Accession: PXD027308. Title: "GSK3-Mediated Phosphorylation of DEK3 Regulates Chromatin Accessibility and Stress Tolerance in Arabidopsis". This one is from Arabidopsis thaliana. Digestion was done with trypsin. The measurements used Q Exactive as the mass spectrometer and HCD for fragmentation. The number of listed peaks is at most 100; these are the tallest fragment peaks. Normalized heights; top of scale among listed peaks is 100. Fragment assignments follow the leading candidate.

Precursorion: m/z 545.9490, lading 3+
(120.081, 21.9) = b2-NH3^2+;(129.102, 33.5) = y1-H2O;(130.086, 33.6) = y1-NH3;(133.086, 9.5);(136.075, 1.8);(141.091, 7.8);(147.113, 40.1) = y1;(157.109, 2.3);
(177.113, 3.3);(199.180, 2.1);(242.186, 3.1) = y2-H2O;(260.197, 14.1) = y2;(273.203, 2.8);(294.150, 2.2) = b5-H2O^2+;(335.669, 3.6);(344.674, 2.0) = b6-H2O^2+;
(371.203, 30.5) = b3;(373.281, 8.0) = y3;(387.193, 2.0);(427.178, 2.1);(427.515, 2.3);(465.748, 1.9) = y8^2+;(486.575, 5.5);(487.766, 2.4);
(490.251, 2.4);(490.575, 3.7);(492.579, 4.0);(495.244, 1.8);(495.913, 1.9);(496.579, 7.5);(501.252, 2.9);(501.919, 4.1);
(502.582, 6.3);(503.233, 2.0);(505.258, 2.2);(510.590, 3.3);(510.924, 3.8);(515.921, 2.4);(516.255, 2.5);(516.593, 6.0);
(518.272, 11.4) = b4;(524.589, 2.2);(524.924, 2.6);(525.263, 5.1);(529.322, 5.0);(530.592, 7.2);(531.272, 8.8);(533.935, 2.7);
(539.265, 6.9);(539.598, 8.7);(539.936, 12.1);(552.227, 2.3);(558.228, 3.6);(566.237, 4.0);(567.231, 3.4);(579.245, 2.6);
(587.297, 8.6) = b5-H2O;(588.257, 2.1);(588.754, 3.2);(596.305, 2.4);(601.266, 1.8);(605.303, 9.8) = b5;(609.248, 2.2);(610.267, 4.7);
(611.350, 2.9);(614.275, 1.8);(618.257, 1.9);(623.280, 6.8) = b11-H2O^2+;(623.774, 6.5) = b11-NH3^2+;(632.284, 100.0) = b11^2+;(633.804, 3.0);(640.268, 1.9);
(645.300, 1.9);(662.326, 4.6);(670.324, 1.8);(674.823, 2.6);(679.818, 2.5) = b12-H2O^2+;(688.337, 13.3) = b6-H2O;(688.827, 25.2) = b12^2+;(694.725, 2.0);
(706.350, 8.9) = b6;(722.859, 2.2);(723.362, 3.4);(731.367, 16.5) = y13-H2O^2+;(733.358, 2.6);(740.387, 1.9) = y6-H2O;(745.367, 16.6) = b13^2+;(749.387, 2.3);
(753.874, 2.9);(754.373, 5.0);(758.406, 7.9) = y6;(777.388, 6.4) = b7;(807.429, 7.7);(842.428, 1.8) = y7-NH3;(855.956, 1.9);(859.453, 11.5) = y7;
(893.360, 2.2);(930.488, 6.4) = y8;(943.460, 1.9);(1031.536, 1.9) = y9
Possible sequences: {"RVDFSTATFTDILK and a sodium ion in place of a proton (+21.982 Da), position not fixed by the fragments": "90%"}
Measured neutral mass: 1634.825 Da